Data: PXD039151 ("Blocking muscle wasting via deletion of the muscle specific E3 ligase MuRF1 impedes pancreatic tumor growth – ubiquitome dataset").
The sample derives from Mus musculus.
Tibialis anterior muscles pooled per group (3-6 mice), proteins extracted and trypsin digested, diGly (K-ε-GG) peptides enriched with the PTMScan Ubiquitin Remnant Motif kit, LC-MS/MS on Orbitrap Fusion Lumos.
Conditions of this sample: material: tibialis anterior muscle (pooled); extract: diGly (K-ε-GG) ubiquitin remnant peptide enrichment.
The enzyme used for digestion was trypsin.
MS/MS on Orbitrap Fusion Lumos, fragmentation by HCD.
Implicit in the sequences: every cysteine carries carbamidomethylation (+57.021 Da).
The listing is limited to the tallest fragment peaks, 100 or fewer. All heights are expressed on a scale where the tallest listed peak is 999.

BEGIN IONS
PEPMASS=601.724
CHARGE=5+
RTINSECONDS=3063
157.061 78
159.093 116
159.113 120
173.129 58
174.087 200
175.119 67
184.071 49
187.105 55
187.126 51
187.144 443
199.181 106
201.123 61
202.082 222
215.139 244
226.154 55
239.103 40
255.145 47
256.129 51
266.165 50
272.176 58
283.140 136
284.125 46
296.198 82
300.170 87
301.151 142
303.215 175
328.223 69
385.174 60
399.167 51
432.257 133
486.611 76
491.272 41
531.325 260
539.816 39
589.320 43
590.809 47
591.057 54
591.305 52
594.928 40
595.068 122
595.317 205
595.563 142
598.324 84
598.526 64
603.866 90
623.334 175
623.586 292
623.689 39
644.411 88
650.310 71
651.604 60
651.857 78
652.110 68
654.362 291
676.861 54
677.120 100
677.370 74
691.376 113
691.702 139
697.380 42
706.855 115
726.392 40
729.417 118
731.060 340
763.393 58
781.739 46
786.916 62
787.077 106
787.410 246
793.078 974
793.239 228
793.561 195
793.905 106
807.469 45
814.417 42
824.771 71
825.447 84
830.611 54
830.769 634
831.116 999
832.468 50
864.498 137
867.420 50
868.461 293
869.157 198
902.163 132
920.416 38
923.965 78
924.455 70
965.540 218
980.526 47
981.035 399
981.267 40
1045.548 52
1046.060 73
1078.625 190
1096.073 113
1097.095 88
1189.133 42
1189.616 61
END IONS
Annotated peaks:
175.119: y1 +R
303.215: y2 +K
432.257: y3 +E
531.325: y4 +V
266.165: y4^2+
644.411: y5 +I
807.469: y6 +Y
864.498: y7 +G
965.540: y8 +T
1078.625: y9 +L
539.816: y9^2+
603.866: y10^2+ +K
729.417: y13^2+ +GGH
486.611: y13^3+
786.916: y14^2+ +D
868.461: y15^2+ +Y
981.035: y17^2+ +PK
654.362: y17^3+
1045.548: y18^2+ +E
697.380: y18^3+
1096.073: y19^2+ +T
731.060: y19^3+
1189.133: y20^2+ +W
793.078: y20^3+
830.769: y21^3+ +I
902.163: y23^3+ +TL
202.082: b2 +NS
301.151: b3 +V
184.071: b2-H2O
283.140: b3-H2O
284.125: b3-NH3
385.174: b4-NH3
793.905: b14-H2O^2+
174.087: a2
598.324: parent-NH3^5+
173.129: int(VT-CO)
187.144: int(TL-CO)
201.123: int(VT)
215.139: int(TL)
226.154: int(PK)
272.176: int(IW-CO)
300.170: int(IW)
328.223: int(TLI)
159.093: W immonium
598.526: parent-NH3^5+ M+1
First choice: NSVTLIWTEPKYDGGHKLTGYIVEKR (99%)
Modifications: none; Formula: C137H214N36O40; Matched intensity: 56%; Protein match: Titin (Ttn, A2ASS6); Residues: 22077-22102; Residues whose order the peaks leave open: N1-S2, T4-L5, P10-K11, G14-H16